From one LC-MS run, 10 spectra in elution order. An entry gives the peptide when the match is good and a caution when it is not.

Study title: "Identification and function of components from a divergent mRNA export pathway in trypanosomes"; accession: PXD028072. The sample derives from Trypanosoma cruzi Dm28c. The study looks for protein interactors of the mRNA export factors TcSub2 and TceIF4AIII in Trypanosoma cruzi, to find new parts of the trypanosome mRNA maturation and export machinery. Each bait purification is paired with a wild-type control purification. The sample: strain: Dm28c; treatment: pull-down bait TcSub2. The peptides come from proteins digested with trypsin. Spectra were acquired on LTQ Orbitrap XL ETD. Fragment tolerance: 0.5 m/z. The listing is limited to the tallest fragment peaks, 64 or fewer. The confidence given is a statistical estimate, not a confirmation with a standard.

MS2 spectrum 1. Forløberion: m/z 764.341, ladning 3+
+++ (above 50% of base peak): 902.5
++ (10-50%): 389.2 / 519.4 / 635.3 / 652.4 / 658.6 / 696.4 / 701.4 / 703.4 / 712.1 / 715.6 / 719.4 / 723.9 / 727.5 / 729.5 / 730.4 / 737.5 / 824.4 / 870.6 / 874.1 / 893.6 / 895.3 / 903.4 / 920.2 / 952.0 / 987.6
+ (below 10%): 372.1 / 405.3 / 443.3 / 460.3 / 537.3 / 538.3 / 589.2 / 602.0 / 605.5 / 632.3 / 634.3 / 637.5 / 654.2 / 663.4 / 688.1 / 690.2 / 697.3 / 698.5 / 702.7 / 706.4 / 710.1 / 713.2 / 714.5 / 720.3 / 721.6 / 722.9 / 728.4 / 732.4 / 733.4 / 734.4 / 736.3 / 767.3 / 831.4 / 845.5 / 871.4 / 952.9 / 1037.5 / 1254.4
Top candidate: FGLAVGGHN[Deamidated]GNGGDAAAGDDSM[Oxidation]RK
Confidence: 0.80
Other contenders: FGLAVGGHNGN[Deamidated]GGDAAAGDDSM[Oxidation]RK (prob. 0.15)
These differ only in where the modification sits.
Assigned peaks (best match): 389.2 b4, 519.4 y10^2+ or y4-H2O, 537.3 y4, 605.5 y12^2+, 635.3 y5-NH3 or y20^3+, 652.4 y5, 663.4 b15^2+, 719.4 y15^2+, 734.4 b17^2+, 767.3 y6, 824.4 y7, 845.5 y17^2+, 874.1 y18^2+, 893.6 y19-H2O^2+ or b10-H2O, 895.3 y8, 902.5 y19^2+, 952.0 y20^2+, 987.6 y21^2+, 1037.5 y10, 1254.4 b14

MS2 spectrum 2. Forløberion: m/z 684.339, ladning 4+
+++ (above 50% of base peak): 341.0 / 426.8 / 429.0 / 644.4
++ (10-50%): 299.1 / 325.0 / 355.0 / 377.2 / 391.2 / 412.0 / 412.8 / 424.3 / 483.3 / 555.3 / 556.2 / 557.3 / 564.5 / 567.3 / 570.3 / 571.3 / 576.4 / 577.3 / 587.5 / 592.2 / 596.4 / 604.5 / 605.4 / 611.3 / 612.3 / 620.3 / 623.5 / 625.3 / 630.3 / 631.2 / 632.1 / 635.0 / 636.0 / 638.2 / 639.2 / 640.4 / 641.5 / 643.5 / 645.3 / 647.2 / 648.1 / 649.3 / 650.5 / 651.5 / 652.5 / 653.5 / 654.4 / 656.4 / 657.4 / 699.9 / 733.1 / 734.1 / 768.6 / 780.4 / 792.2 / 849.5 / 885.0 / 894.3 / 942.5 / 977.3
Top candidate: RYVAPGHAIADGAGQAGSQNQQPHFR as its M+1 isotope
Confidence: 0.95
Other contenders: none
Modifications: none | Chemical formula: C117H177N41O36 | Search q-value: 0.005 | Protein's organism: Trypanosoma cruzi | Residues whose order the peaks leave open: R1-G6, G12-A13, G14-Q15, G17-Q22, P23-R26
Assigned peaks: 391.2 a3 or b7^2+, 426.8 b8^2+, 556.2 y4, 557.3 y4 isotope, 570.3 b5-NH3, 576.4 b11^2+, 640.4 b13^2+, 644.4 b6, 645.3 b6 isotope, 733.1 b15^2+, 768.6 b16^2+, 849.5 y16^2+, 885.0 y17^2+, 977.3 y19^2+

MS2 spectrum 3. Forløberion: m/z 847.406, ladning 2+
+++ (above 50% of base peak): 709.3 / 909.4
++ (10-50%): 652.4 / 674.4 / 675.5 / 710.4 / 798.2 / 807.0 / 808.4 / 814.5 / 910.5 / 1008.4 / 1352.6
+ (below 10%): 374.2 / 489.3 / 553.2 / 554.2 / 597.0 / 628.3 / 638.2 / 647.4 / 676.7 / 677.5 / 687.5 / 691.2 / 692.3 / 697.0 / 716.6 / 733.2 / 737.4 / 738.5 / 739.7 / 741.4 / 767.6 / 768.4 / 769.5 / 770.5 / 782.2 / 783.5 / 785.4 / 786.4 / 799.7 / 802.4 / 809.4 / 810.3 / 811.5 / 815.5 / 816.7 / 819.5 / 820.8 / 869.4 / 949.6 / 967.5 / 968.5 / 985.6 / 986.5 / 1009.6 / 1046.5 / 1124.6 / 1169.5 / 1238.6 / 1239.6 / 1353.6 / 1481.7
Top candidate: VLENN[Deamidated]DVTVGYDAQR
Confidence: 0.85
Other contenders: VLEN[Deamidated]NDVTVGYDAQR (prob. 0.10)
These differ only in where the modification sits.
Modifications: deamidation on N5 | Chemical formula: C71H112N20O28 | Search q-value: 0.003 | Residues whose order the peaks leave open: N5-D6, A13-R15
Assigned peaks (best match): 374.2 y3, 489.3 y4, 554.2 b5-NH3, 652.4 y5, 691.2 y6-H2O, 692.3 y6-NH3, 709.3 y6, 710.4 y6 isotope, 741.4 y13^2+, 768.4 b7-NH3, 785.4 b7, 798.2 y14^2+, 808.4 y7, 809.4 y7 isotope, 869.4 b8-NH3, 909.4 y8, 910.5 y8 isotope, 967.5 b9-H2O, 985.6 b9, 986.5 b9 isotope, 1008.4 y9, 1009.6 y9 isotope, 1238.6 y11, 1239.6 y11 isotope, 1352.6 y12, 1353.6 y12 isotope, 1481.7 y13

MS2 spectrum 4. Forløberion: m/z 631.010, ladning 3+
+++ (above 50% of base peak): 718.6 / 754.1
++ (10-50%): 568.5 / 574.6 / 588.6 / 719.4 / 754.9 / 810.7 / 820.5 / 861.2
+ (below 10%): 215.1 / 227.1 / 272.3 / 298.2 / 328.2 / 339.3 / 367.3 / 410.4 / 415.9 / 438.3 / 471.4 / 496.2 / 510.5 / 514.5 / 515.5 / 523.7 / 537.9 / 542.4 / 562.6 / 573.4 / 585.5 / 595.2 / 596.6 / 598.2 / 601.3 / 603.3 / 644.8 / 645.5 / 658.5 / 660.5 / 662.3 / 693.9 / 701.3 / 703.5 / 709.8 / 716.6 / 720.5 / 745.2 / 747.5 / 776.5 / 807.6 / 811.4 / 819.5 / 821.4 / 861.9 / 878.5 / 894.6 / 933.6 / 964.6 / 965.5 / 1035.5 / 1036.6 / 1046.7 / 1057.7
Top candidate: GLTIAFLTDEEKEIK[Formyl]R
Confidence: 0.40
Other contenders: GLTIAFLT[Formyl]DEEKEIKR (prob. 0.40); GLTIAFLTDEEK[Formyl]EIKR (prob. 0.10); anything else (prob. 0.10)
These differ only in where the modification sits.
Protein's organism: Trypanosoma cruzi
Assigned peaks (best match): 272.3 b3, 537.9 y8^2+, 568.5 y14-H2O^3+, 573.4 y4, 574.6 y14^3+, 588.6 y9^2+, 603.3 b6, 644.8 y10^2+, 701.3 y5, 718.6 y11^2+, 754.1 y12^2+, 810.7 y13^2+, 861.2 y14^2+

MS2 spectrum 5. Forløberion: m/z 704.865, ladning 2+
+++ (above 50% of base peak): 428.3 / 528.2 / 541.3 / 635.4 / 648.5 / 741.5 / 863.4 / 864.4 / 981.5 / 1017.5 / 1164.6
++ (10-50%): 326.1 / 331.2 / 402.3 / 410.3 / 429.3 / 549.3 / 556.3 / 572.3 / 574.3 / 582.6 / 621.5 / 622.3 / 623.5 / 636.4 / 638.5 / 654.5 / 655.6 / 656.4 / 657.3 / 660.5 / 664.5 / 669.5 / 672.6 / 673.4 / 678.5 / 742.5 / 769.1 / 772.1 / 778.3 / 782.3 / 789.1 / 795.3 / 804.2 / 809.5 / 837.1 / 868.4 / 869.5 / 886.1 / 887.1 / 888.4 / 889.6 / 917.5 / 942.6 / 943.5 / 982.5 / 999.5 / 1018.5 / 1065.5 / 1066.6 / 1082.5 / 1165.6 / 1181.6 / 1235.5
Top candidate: IMM[Oxidation]T[Formyl]FSIIPSPK
Confidence: 0.85
Other contenders: IMM[Oxidation]TFS[Formyl]IIPSPK (prob. 0.05)
These differ only in where the modification sits.
Modifications: oxidation on M3 and formylation on T4 | Chemical formula: C64H105N13O18S2 | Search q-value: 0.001 | Residues whose order the peaks leave open: S10-K12
Assigned peaks (best match): 331.2 y3, 428.3 y4, 429.3 y4 isotope, 541.3 y5, 648.5 y11^2+, 654.5 y6, 741.5 y7, 742.5 y7 isotope, 868.4 b7, 888.4 y8, 889.6 y8 isotope, 981.5 b8, 982.5 b8 isotope, 1017.5 y9, 1018.5 y9 isotope, 1164.6 y10

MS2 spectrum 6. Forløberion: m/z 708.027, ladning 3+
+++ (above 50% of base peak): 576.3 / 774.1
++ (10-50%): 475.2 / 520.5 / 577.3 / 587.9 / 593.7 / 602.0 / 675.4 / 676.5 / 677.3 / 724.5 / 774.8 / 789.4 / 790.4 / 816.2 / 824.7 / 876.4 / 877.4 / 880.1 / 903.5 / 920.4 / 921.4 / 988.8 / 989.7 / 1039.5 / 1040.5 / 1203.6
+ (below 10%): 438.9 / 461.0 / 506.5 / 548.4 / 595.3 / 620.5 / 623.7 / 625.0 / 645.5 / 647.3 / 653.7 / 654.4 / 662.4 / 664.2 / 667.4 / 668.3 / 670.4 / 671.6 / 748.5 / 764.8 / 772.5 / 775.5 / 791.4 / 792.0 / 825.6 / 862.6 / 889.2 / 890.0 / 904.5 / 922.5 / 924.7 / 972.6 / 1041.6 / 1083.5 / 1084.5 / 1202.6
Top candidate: [Acetyl]-LTLHGLAQYYMNVTEAQK
Confidence: 0.60
Other contenders: anything else (prob. 0.40)
Assigned peaks: 438.9 b8^2+, 475.2 y4, 520.5 b9^2+, 576.3 y5, 577.3 y5 isotope, 602.0 b10^2+, 623.7 y10^2+, 667.4 b11^2+, 675.4 y6, 724.5 b12^2+, 748.5 b7, 774.1 b13^2+, 789.4 y7, 790.4 y7 isotope, 824.7 b14^2+, 876.4 b8, 877.4 b8 isotope, 880.1 b15-H2O^2+, 903.5 y8-NH3, 904.5 y8-NH3 isotope, 920.4 y8, 921.4 y8 isotope, 988.8 b17^2+, 1039.5 b9, 1040.5 b9 isotope, 1083.5 y9, 1202.6 b10

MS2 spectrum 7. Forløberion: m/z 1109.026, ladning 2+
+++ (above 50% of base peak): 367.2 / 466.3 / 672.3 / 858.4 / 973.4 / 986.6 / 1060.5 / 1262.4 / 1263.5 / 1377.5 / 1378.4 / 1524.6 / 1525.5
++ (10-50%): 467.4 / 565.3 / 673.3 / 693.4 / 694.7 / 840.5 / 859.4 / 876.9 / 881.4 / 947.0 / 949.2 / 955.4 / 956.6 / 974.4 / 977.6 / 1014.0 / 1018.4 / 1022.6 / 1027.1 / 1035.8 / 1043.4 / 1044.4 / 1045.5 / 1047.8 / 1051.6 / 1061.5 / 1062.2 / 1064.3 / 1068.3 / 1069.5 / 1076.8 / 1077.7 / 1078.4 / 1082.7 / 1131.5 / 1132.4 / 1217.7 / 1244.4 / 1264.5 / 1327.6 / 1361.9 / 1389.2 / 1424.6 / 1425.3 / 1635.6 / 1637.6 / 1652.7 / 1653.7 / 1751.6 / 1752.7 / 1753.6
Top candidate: [Delta:H(2)C(2)]-INLVVQFDMASDADSC[Carbamidomethyl]LHR
Confidence: 0.80
Other contenders: anything else (prob. 0.20)
Assigned peaks: 367.2 b3, 466.3 b4, 565.3 b5, 672.3 y5, 673.3 y5 isotope, 693.4 b6, 840.5 b7, 858.4 y7, 859.4 y7 isotope, 955.4 b8, 973.4 y8, 974.4 y8 isotope, 1043.4 y9-NH3, 1060.5 y9, 1061.5 y9 isotope, 1069.5 b9-NH3, 1131.5 y10, 1132.4 y10 isotope, 1262.4 y11, 1263.5 y11 isotope, 1377.5 y12, 1378.4 y12 isotope, 1524.6 y13, 1525.5 y13 isotope, 1652.7 y14, 1751.6 y15, 1752.7 y15 isotope

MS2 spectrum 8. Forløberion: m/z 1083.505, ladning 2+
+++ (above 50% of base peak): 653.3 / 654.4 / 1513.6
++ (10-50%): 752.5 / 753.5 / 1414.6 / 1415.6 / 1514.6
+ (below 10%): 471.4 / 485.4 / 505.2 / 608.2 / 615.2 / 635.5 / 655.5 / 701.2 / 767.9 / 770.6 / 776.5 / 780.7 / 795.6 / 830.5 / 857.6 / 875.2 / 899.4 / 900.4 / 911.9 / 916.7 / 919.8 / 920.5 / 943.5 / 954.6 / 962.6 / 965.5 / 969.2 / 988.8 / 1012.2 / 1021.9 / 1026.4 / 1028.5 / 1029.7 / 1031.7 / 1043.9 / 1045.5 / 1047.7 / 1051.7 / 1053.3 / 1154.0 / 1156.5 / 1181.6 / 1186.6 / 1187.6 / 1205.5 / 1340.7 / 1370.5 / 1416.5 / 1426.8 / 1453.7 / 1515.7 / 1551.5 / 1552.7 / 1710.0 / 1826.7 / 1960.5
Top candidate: [Formyl]-DAISAEPDSASDQVVPSFFR
Confidence: 0.40
Other contenders: anything else (prob. 0.60)
Assigned peaks: 615.2 b6, 635.5 y5-H2O, 653.3 y5, 654.4 y5 isotope, 752.5 y6, 753.5 y6 isotope, 776.5 y14^2+, 962.6 y8-NH3, 1012.2 y19^2+, 1181.6 y10, 1187.6 b12, 1414.6 b14, 1415.6 b14 isotope, 1513.6 b15, 1514.6 b15 isotope, 1551.5 y14, 1826.7 b18-H2O

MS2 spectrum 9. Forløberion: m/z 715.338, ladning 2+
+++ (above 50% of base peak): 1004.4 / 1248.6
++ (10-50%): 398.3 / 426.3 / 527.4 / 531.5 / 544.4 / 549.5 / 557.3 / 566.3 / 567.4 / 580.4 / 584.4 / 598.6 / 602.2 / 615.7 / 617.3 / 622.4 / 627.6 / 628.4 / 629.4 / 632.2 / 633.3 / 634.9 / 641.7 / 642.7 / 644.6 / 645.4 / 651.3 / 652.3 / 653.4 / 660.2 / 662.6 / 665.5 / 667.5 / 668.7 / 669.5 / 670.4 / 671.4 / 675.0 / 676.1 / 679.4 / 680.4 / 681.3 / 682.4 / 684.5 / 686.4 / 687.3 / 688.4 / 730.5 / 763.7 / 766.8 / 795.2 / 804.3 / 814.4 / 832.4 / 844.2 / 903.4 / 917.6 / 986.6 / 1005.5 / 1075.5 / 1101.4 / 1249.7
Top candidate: GLLAATAS[Formyl]LC[Carbamidomethyl]DFY
Confidence: 0.70
Other contenders: anything else (prob. 0.30)
Assigned peaks: 398.3 a5, 426.3 b5, 527.4 b6, 580.4 b7-H2O, 832.4 y6, 903.4 y7, 986.6 b10, 1004.4 y8, 1005.5 y8 isotope, 1075.5 y9, 1248.6 b12, 1249.7 b12 isotope

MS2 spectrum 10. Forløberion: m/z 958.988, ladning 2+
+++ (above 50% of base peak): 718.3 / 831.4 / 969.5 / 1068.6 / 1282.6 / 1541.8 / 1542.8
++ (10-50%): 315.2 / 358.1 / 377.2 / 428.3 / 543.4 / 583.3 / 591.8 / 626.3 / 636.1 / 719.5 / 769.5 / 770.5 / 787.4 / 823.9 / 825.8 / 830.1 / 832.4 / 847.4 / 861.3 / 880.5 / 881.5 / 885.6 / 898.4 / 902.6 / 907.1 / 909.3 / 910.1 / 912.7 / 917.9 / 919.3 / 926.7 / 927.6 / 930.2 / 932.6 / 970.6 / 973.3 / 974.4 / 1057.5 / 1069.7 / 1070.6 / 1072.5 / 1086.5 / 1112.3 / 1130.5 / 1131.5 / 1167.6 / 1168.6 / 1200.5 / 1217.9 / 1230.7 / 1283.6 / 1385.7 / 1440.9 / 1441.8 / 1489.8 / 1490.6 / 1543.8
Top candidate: [Acetyl]-WM[Oxidation]TGTDVVAELLDLPAK
Confidence: 0.65
Other contenders: [Acetyl]-W[Oxidation]MTGTDVVAELLDLPAK (prob. 0.10); anything else (prob. 0.25)
These differ only in where the modification sits.
Assigned peaks (best match): 315.2 y3, 358.1 b2-H2O, 428.3 y4, 543.4 y5, 769.5 y7, 770.5 y7 isotope, 898.4 y8, 969.5 y9, 970.6 y9 isotope, 1068.6 y10, 1069.7 y10 isotope, 1130.5 b10-H2O, 1131.5 b10-H2O isotope, 1167.6 y11, 1282.6 y12, 1283.6 y12 isotope, 1440.9 y14, 1441.8 y14 isotope, 1489.8 b13, 1490.6 b13 isotope, 1541.8 y15, 1542.8 y15 isotope